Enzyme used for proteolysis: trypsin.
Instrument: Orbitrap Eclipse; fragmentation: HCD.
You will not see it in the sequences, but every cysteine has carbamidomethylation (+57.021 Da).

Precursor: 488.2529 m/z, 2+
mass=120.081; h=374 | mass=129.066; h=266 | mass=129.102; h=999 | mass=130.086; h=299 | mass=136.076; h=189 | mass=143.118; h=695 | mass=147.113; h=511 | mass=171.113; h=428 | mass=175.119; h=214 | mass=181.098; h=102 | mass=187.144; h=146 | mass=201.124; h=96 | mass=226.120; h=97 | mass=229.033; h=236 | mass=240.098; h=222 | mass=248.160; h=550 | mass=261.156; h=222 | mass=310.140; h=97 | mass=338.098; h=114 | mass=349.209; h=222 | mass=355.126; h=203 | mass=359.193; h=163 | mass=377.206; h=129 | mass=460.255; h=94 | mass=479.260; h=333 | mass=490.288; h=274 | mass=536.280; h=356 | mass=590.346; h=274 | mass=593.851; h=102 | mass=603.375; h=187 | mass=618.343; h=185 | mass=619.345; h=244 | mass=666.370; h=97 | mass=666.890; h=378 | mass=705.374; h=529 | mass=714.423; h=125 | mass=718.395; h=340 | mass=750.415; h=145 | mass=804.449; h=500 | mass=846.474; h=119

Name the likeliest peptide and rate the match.
EQDLLETK
Reliability: 0.99

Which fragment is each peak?
- 129.102: y1-H2O+
- 248.160: y2+
- 147.113: y1+
- 718.395: y6+
- 130.086: y1-NH3+
- 490.288: y4+
- 240.098: b2-H2O+
- 355.126: b3-H2O+
- 603.375: y5+
- 359.193: y3-H2O+
- 377.206: y3+
- 846.474: y7+

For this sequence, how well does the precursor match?
The expected m/z is 488.2533, making the error -0.8 ppm.

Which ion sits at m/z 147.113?
m/z 147.113 is labelled y1+, which refers to the last residue (K), charge 1+.

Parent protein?
Leucine zipper putative tumor suppressor 1 (LZTS1, Q9Y250), residues 355 to 362.

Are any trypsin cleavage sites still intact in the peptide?
None present.